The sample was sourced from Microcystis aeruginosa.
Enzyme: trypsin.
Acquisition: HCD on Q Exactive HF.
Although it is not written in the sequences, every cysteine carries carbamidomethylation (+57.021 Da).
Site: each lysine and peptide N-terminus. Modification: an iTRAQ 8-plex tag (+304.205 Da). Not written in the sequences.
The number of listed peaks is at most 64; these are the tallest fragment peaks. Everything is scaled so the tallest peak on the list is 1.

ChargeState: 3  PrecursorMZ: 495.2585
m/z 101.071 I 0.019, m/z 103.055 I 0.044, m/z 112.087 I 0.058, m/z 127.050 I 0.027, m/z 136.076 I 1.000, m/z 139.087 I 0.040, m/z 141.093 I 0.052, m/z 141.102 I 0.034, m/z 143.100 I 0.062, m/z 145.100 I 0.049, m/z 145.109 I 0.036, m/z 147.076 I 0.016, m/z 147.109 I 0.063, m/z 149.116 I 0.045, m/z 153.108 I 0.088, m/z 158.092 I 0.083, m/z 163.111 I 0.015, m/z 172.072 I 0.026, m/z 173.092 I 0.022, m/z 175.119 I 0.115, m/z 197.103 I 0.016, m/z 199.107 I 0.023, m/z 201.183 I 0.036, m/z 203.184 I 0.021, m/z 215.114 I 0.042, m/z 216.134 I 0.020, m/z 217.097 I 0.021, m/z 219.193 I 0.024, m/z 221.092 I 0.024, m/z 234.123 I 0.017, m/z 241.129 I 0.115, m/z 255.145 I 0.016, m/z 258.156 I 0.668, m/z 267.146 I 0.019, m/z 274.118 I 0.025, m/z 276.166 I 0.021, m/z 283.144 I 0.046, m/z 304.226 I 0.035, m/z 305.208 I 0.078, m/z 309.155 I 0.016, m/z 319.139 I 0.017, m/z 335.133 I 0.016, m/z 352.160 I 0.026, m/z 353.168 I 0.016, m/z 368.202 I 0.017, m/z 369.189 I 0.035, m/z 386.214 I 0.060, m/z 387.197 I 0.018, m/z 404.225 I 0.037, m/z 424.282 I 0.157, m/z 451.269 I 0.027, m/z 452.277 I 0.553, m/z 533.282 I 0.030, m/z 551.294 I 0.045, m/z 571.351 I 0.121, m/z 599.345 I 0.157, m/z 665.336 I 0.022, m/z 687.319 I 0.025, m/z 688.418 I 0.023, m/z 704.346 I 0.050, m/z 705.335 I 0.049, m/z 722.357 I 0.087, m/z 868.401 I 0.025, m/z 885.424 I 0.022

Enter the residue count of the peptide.
It has 9 residues.

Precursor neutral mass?
1482.754 Da, which is the difference m/z − 1.00728 multiplied by 3.

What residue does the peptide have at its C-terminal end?
That is arginine (R).

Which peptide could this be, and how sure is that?
FFYGNFQTR 99%

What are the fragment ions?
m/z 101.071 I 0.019 imm. Q, m/z 103.055 I 0.044 n/a, m/z 112.087 I 0.058 imm. R-17, m/z 127.050 I 0.027 n/a, m/z 136.076 I 1.000 imm. Y, m/z 139.087 I 0.040 n/a, m/z 141.093 I 0.052 n/a, m/z 141.102 I 0.034 n/a, m/z 143.100 I 0.062 n/a, m/z 145.100 I 0.049 n/a, m/z 145.109 I 0.036 n/a, m/z 147.076 I 0.016 n/a, m/z 147.109 I 0.063 n/a, m/z 149.116 I 0.045 n/a, m/z 153.108 I 0.088 n/a, m/z 158.092 I 0.083 y1-17, m/z 163.111 I 0.015 n/a, m/z 172.072 I 0.026 internal-GN, m/z 173.092 I 0.022 n/a, m/z 175.119 I 0.115 y1, m/z 197.103 I 0.016 n/a, m/z 199.107 I 0.023 n/a, m/z 201.183 I 0.036 n/a, m/z 203.184 I 0.021 n/a, m/z 215.114 I 0.042 n/a, m/z 216.134 I 0.020 n/a, m/z 217.097 I 0.021 n/a, m/z 219.193 I 0.024 n/a, m/z 221.092 I 0.024 internal-YG, m/z 234.123 I 0.017 n/a, m/z 241.129 I 0.115 n/a, m/z 255.145 I 0.016 n/a, m/z 258.156 I 0.668 y2-18, m/z 267.146 I 0.019 y4-18^2, m/z 274.118 I 0.025 n/a, m/z 276.166 I 0.021 y2, m/z 283.144 I 0.046 n/a, m/z 304.226 I 0.035 n/a, m/z 305.208 I 0.078 n/a, m/z 309.155 I 0.016 n/a, m/z 319.139 I 0.017 internal-GNF, m/z 335.133 I 0.016 internal-YGN, m/z 352.160 I 0.026 n/a, m/z 353.168 I 0.016 y6-17^2, m/z 368.202 I 0.017 n/a, m/z 369.189 I 0.035 n/a, m/z 386.214 I 0.060 y3-18, m/z 387.197 I 0.018 y3-17, m/z 404.225 I 0.037 y3, m/z 424.282 I 0.157 a1, m/z 451.269 I 0.027 n/a, m/z 452.277 I 0.553 b1, m/z 533.282 I 0.030 y4-18, m/z 551.294 I 0.045 y4, m/z 571.351 I 0.121 a2, m/z 599.345 I 0.157 b2, m/z 665.336 I 0.022 y5, m/z 687.319 I 0.025 n/a, m/z 688.418 I 0.023 n/a, m/z 704.346 I 0.050 y6-18, m/z 705.335 I 0.049 y6-17, m/z 722.357 I 0.087 y6, m/z 868.401 I 0.025 y7-17, m/z 885.424 I 0.022 y7

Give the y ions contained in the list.
y1, y2, y3, y4, y5, y6 and y7.

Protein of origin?
Phycobilisome rod linker polypeptide (cpcC1, B0JHB8), residues 86 to 94.

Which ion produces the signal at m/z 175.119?
Peak m/z 175.119 -> y1: the last residue (R), charge 1+.